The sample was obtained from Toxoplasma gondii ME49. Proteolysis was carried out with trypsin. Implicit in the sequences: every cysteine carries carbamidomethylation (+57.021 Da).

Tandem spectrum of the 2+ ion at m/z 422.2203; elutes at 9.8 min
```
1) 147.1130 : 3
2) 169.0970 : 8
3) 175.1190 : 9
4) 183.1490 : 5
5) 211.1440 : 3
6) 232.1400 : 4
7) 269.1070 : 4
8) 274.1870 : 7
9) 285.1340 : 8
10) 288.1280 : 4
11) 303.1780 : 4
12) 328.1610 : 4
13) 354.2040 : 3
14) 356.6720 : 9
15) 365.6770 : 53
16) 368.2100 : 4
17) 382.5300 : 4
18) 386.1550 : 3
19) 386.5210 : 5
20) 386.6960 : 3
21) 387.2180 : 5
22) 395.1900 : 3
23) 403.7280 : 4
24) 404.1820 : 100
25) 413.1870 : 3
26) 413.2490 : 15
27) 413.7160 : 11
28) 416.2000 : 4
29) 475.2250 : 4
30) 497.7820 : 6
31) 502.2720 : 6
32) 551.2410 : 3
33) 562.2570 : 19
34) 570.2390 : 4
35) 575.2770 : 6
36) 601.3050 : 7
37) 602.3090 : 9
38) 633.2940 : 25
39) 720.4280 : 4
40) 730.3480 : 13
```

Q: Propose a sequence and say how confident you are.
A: IPASAGGDR
Reliability: 0.99

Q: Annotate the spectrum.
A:
- 169.0970: internal PA
- 175.1190: y1
- 183.1490: a2
- 211.1440: b2
- 356.6720: y8-H2O(2+)
- 365.6770: y8(2+)
- 475.2250: y5
- 562.2570: y6
- 633.2940: y7
- 730.3480: y8

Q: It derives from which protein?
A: Protein kinase (TGME49_239420, S8GQI4), residues 208 to 216.

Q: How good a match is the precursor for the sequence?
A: The expected m/z is 422.2196, making the error +1.7 ppm.

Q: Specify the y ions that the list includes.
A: y1, y5, y6, y7 and y8.